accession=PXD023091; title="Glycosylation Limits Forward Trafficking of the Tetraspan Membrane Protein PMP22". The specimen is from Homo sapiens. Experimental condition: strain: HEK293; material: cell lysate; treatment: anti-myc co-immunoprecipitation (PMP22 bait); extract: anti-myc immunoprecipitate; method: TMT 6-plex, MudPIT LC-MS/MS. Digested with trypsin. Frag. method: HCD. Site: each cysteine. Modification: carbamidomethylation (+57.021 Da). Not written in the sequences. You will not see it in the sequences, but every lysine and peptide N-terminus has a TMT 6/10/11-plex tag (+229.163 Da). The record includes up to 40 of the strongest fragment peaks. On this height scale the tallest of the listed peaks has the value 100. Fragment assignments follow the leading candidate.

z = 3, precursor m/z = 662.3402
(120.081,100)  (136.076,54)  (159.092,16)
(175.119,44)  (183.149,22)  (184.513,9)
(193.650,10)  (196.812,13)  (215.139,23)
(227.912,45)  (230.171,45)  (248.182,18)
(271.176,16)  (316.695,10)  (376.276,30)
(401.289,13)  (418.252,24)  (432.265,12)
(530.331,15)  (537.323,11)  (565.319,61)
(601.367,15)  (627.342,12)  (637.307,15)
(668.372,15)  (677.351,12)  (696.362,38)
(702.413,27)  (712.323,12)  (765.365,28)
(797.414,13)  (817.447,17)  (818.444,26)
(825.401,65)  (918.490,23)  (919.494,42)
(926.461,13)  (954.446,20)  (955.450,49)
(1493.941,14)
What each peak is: 175.119 -> y1; 401.289 -> y3; 530.331 -> y4; 601.367 -> y5; 702.413 -> y6; 817.447 -> y7; 918.490 -> y8; 418.252 -> b2; 565.319 -> b3; 696.362 -> b4; 825.401 -> b5; 954.446 -> b6; 271.176 -> y2-NH3; 537.323 -> a3; 215.139 -> int LT; 120.081 -> imm. F; 230.171 -> intact tag
Likeliest peptide: STFMEELTDTAEIIR
ID confidence: 0.99
Runners-up: nothing close
PTMs: only the fixed ones; Formula: C83[13C]4H142N19[15N]O30S; Bonds covered: 12 of 14; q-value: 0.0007; Protein: DNA mismatch repair protein Msh3 (MSH3, P20585); Residues: 950-964; Taxon: Homo sapiens; Specificity: one end was not made by the enzyme